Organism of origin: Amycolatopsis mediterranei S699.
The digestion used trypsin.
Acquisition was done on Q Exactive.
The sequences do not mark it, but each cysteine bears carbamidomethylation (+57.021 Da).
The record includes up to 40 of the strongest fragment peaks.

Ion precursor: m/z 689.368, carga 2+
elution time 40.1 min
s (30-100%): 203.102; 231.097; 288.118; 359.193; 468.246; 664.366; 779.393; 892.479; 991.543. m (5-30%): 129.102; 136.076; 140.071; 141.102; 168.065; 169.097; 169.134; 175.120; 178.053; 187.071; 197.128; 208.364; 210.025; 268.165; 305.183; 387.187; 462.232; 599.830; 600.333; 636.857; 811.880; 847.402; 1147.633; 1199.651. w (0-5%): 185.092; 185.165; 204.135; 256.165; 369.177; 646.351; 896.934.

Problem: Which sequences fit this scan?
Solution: {"TEGVVLDPVYTGK": "99%"}

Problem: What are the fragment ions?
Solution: 129.102 y1-H2O, 136.076 Y immonium, 169.134 internal PV-CO, 187.071 internal EG, 197.128 internal PV, 203.102 a2, 204.135 y2, 231.097 b2, 256.165 internal GVV, 288.118 b3, 305.183 y3, 359.193 a4, 369.177 b4-H2O, 387.187 b4, 468.246 y4, 646.351 y6-H2O, 664.366 y6, 779.393 y7, 892.479 y8, 991.543 y9, 1147.633 y11

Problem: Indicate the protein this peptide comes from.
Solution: 1-aminocyclopropane-1-carboxylate deaminase (RAM_02115, A0A9R0NQR8), residues 288 to 300.

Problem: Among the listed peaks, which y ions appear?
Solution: y2, y3, y4, y6, y7, y8, y9 and y11.

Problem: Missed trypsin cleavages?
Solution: Count: 0.

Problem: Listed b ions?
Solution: b2, b3 and b4.